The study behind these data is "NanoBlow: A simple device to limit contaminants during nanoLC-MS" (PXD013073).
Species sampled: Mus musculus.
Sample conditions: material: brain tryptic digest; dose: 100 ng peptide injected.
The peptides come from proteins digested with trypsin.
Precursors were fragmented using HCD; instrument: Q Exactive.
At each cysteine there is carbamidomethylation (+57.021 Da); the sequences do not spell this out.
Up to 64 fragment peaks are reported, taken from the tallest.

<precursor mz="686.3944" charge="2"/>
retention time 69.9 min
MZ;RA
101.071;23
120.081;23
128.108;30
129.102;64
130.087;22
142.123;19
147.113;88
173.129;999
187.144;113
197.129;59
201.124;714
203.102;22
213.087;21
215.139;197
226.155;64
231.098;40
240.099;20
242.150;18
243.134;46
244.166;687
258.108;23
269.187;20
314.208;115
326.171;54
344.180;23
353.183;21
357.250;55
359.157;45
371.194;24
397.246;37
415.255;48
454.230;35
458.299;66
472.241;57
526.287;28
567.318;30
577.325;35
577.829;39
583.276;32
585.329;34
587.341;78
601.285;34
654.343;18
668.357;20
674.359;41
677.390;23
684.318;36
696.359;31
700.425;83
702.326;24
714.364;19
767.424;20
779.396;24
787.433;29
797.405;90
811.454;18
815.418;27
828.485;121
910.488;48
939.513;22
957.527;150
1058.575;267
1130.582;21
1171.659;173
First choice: SILTEQLETIPK
Estimated probability: 99%
Mods: none; Theoretical neutral mass: 1370.7657 Da; Intensity explained: 88%; Cleavages seen: 10 of 11; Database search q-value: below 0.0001; From protein: Microtubule-associated protein 2 (Map2, P20357); Protein positions: 1403-1414; Taxon: Mus musculus; Observed mass: 1370.774 Da
Peak assignments: 101.071 = immonium Q, 129.102 = y1-H2O, 130.087 = y1-NH3, 147.113 = y1, 173.129 = a2, 187.144 = int. LT-CO, 197.129 = int. LT-H2O, 201.124 = b2, 203.102 = int. TE-CO, 213.087 = int. TE-H2O, 215.139 = int. LT, 226.155 = y2-H2O, 231.098 = int. TE, 240.099 = int. EQ-H2O, 242.150 = int. QL, 243.134 = int. LE, 244.166 = y2, 258.108 = int. EQ, 314.208 = b3, 326.171 = int. LTE-H2O, 344.180 = int. LTE, 353.183 = int. EQL-H2O, 357.250 = y3, 359.157 = int. TEQ, 371.194 = int. EQL, 397.246 = b4-H2O, 415.255 = b4, 458.299 = y4, 472.241 = int. LTEQ, 526.287 = b5-H2O, 577.325 = y10-H2O^2, 577.829 = y10-H2O^2 isotope, 587.341 = y5, 654.343 = b6-H2O, 677.390 = prec-H2O^2, 700.425 = y6, 767.424 = b7-H2O, 811.454 = y7-NH3, 828.485 = y7, 939.513 = y8-H2O, 957.527 = y8, 1058.575 = y9, 1171.659 = y10